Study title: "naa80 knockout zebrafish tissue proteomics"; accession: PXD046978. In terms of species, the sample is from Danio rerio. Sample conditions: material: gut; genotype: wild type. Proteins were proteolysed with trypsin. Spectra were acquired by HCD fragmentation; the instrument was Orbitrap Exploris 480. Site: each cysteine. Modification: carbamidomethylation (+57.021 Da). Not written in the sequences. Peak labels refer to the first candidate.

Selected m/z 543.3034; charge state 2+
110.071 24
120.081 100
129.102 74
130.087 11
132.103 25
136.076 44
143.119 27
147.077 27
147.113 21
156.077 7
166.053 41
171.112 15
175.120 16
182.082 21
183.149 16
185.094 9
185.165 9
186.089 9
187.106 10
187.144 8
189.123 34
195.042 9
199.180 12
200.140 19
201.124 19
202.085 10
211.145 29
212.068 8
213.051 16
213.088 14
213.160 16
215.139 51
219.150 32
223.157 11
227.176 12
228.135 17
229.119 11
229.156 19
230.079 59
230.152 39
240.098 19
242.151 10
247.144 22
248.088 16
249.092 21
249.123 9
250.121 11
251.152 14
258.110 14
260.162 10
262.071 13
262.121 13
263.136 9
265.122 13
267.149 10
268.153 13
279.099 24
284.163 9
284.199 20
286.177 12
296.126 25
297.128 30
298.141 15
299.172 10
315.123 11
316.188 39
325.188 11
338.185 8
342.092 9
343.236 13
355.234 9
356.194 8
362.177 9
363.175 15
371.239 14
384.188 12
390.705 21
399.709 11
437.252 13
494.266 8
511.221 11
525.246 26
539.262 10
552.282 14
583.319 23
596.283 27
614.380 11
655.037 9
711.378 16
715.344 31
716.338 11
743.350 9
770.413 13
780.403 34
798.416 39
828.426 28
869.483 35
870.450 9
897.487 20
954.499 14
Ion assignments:
y1	132.103
y2	189.123
b3	371.239
b5	583.319
b6	711.378
b6²⁺	356.194
b7	798.416
b7²⁺	399.709
b8	897.487
b9	954.499
y2-H2O	171.112
b7-H2O	780.403
b7-H2O²⁺	390.705
a7	770.413
a8	869.483
Likeliest peptide: RLTPDQSVGL
Match probability: 75%
Alternatives: anything else, probability 25%
Precursor neutral mass: 1084.592 Da